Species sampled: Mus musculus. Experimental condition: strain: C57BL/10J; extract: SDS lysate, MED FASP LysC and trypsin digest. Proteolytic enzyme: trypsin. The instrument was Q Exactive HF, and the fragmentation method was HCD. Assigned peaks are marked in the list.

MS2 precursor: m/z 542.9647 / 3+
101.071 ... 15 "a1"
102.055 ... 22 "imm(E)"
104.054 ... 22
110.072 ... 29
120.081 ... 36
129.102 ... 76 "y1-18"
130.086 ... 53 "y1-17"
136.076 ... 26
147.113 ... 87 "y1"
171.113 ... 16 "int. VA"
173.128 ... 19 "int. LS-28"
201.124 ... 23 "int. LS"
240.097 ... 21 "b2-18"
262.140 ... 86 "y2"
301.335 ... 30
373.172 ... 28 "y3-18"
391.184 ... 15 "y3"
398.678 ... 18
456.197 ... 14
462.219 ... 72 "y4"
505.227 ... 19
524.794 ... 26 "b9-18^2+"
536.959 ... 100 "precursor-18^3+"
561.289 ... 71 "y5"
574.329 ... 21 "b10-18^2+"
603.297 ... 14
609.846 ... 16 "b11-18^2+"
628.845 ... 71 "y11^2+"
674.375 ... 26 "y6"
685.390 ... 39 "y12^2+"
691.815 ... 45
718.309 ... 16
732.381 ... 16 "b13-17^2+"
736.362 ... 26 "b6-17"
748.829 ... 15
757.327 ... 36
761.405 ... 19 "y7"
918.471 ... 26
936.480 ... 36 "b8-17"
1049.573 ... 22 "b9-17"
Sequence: QELPRELSIVAEDK, 90%
PTMs: none; Molecular formula: C70H119N19O25; Calculated monoisotopic mass: 1625.8625 Da; Intensity explained: 75%; Bonds covered: 9 of 13; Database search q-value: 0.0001; Order not fixed by the main ion series: Q1-E2, P4-L7